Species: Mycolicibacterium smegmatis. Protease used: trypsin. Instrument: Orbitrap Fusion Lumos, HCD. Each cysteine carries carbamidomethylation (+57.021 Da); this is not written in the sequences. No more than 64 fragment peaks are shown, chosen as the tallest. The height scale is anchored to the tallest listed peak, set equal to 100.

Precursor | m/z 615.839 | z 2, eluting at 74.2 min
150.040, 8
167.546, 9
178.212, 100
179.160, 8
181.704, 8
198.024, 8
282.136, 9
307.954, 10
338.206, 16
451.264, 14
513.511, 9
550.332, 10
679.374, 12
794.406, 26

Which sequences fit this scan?
[-17.0265]-QLIVDEVLYR
Probability correct: 99%

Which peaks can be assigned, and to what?
451.264 [y3 +LYR]; 550.332 [y4 +V]; 679.374 [y5 +E]; 794.406 [y6 +D]; 338.206 [b3 +[-17.0265]-QLI]

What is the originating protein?
DNA-directed RNA polymerase subunit beta' (rpoC, A0QS66), residues 233 to 242.

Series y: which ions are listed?
y3, y4, y5 and y6.

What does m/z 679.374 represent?
m/z 679.374: y5, the last 5 residues (EVLYR), charge 1+.

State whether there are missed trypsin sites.
None were missed.